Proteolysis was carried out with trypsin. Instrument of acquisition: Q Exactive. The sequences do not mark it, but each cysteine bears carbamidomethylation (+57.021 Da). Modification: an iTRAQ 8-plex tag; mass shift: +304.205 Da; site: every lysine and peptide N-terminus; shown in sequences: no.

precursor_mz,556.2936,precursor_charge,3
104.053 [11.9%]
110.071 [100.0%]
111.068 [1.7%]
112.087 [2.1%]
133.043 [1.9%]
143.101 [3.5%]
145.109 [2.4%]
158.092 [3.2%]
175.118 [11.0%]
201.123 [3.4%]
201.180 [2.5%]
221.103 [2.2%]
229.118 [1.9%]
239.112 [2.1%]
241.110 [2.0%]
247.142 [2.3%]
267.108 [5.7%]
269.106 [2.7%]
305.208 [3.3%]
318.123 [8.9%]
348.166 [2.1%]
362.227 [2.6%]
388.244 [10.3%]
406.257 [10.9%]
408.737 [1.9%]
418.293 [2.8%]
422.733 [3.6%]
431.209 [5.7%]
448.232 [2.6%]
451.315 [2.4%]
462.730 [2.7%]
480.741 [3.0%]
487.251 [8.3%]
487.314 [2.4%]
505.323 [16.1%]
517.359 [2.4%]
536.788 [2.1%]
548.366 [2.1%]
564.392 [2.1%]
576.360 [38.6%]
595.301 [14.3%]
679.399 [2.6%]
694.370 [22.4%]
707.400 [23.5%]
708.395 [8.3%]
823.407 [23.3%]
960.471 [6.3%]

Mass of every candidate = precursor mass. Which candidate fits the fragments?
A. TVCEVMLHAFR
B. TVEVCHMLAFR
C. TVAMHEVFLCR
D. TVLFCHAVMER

Answer: C

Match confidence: confident
Peaks accounted for:
104.053  immonium M
110.071  immonium H
112.087  immonium R-17
133.043  immonium C(cam)
158.092  y1-17
175.118  y1
201.123  int(EV-28)
229.118  int(EV)
239.112  int(HE-28)
241.110  int(MH-28)
247.142  int(VF)
267.108  int(HE)
269.106  int(MH)
305.208  whole tag
318.123  y2-17
406.257  b1
422.733  b5^2
431.209  y3-17
448.232  y3
480.741  y7^2
487.251  b6^2
487.314  b2-18
505.323  b2
536.788  b7^2
548.366  a3
576.360  b3
595.301  y4
694.370  y5
707.400  b4
823.407  y6
960.471  y7